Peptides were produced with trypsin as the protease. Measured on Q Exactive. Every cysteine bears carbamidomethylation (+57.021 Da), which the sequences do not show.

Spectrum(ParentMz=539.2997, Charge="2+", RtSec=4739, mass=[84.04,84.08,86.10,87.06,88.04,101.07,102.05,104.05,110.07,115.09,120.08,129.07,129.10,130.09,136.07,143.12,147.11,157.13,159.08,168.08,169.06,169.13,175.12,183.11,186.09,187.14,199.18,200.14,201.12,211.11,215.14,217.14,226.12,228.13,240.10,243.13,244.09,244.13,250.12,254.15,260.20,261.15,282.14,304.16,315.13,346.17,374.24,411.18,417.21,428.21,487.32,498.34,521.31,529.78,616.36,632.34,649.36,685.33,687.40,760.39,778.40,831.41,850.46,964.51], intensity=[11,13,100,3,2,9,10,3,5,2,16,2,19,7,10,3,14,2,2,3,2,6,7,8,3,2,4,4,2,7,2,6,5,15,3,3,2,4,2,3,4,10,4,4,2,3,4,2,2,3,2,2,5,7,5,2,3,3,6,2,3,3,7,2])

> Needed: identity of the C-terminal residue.
Lysine, written K.

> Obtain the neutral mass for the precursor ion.
Result 1076.585 Da; calc: (m/z − 1.00728) × 2.

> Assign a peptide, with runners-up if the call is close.
LNYAENLLK
How sure: confident

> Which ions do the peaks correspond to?
86.10 = L/I immonium | 129.10 = y1-H2O | 228.13 = b2 | 147.11 = y1 | 84.08 = K-NH3 immonium | 84.04 = E-H2O immonium | 136.07 = Y immonium | 102.05 = E immonium | 211.11 = b2-NH3 | 850.46 = y7 | 130.09 = y1-NH3 | 687.40 = y6 | 616.36 = y5 | 260.20 = y2 | 200.14 = a2 | 87.06 = N immonium | 428.21 = AENL internal | 315.13 = AEN internal | 487.32 = y4 | 964.51 = y8 | 244.09 = EN internal

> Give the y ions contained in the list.
y1, y2, y4, y5, y6, y7 and y8.

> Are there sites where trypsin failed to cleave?
No missed cleavages.